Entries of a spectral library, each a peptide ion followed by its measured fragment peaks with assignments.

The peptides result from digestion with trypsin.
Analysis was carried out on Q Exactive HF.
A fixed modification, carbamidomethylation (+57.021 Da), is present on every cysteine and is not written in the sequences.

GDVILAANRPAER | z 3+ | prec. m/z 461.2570
147.112;4.2% 173.055;1.1% [b_2] 175.118;16.2% [y_1] 185.164;6.9% [int VI-CO]
199.180;2.6% 213.158;1.1% [int VI] 226.117;2.5% 244.128;2.2% [a_3]
272.122;17.7% [b_3] 357.211;1.2% [a_4] 385.208;1.1% [b_4] 407.217;11.3% [y_7++]
442.736;36.5% [y_8++] 472.250;7.0% [y_4] 499.278;100.0% [y_9++] 555.820;68.2% [y_10++]
605.357;8.1% [y_11++] 605.855;9.9% [y_11++ 13C] 706.398;2.2% 867.430;2.4%
Estimated confidence: secure

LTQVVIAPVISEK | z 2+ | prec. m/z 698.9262
143.117;5.4% 147.112;24.3% [y_1] 157.133;11.8% 169.133;6.0%
175.118;58.0% 183.148;5.8% 185.164;13.1% [int VI-CO] 187.143;35.8% [a_2]
197.128;55.6% [b_2-H2O] 199.180;19.8% 200.139;12.9% [int QV-CO] 201.123;33.7% [int IS]
213.158;6.2% [int VI] 215.138;33.0% [b_2] 228.132;12.2% [int QV] 229.117;20.8%
230.111;6.2% [int TQ] 325.185;66.1% [b_3-H2O] 329.180;19.4% [int TQV] 343.196;43.3% [b_3]
363.184;15.6% [y_3] 442.263;34.2% [b_4] 476.269;11.1% [y_4] 582.852;11.2% [y_11-H2O++]
672.388;88.8% [y_6] 743.428;71.3% [y_7] 856.511;100.0% [y_8] 857.495;18.4%
955.577;96.2% [y_9] 1054.642;34.4% [y_10] 1081.584;12.1%
Estimated confidence: secure

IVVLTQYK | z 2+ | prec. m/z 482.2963
143.117;1.5% 147.112;3.2% [y_1] 159.075;11.0% 171.148;2.9%
175.118;17.5% 185.164;100.0% [a_2] 201.122;3.0% 213.158;51.9% [b_2]
215.138;1.4% [int LT] 230.112;9.1% [int TQ] 272.158;1.5% 310.174;13.1% [y_2]
312.226;1.4% [b_3] 421.205;1.5% [y_3-NH3] 438.233;6.0% [y_3] 488.279;8.8%
539.280;30.0% [y_4] 545.302;12.9% 600.415;4.6% 652.362;35.4% [y_5]
692.368;14.2% 702.384;1.4% 716.391;7.2% 751.430;96.1% [y_6]
764.399;1.4% 850.499;16.4% [y_7]
Estimated confidence: secure